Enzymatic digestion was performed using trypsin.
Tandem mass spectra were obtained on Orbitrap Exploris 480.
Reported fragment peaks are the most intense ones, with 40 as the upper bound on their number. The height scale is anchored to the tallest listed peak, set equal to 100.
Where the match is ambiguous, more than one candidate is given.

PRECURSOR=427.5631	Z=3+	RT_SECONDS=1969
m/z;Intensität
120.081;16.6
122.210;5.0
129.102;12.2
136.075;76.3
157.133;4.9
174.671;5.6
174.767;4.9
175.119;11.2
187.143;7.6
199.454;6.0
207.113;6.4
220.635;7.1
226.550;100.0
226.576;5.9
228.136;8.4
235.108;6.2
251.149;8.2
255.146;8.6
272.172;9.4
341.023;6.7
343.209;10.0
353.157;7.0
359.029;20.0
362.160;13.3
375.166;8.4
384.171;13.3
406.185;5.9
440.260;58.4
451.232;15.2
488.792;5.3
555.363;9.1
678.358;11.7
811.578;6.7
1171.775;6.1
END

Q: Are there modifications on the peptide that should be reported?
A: Nope.

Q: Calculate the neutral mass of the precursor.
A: 1279.667 Da, the result of (m/z minus 1.00728) times 3.

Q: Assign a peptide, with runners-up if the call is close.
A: HLAELNYPAPR, almost certain

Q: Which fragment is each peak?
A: {"136.08": "immonium Y", "175.12": "y1", "220.64": "y4++", "228.14": "internal LN", "251.15": "b2", "255.15": "y2-NH3", "272.17": "y2", "343.21": "y3", "375.17": "internal NYP", "440.26": "y4", "451.23": "b4", "678.36": "b6"}

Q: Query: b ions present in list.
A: b2, b4 and b6.

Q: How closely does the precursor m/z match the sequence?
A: The expected m/z is 427.5630, making the error +0.1 ppm.

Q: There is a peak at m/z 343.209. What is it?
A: m/z: 343.209 | Ion: y3 | Description: the last 3 residues (APR), charge 1+